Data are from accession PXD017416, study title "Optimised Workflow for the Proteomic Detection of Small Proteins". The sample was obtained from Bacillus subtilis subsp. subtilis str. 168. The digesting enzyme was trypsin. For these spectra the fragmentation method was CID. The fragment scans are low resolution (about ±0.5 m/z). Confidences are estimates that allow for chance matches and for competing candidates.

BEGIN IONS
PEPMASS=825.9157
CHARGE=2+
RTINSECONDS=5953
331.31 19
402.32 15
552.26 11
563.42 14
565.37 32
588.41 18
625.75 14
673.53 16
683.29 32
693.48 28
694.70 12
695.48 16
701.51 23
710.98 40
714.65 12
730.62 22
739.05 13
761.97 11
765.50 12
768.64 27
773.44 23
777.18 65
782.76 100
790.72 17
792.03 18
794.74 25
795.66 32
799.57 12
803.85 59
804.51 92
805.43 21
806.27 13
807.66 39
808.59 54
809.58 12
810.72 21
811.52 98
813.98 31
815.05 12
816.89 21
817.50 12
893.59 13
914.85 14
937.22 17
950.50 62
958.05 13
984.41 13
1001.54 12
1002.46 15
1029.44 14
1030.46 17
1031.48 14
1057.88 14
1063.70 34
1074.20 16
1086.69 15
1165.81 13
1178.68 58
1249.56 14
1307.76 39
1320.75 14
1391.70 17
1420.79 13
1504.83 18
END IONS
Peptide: TELEDLQEQYAALK
ID confidence: near certain
Modified residues: none; Calculated monoisotopic mass: 1649.8148 Da; Bond coverage: 11 of 13; Measured neutral mass: 1649.817 Da
Marked peaks: [(331.31, "y3"), (402.32, "y4"), (565.37, "y5"), (588.41, "b5"), (693.48, "y6"), (701.51, "b6"), (710.98, "y12^2+"), (811.52, "b7-H2O"), (816.89, "precursor-H2O^2+"), (950.50, "y8"), (1063.70, "y9"), (1086.69, "b9"), (1178.68, "y10"), (1249.56, "b10"), (1307.76, "y11"), (1320.75, "b11"), (1391.70, "b12"), (1420.79, "y12"), (1504.83, "b13")]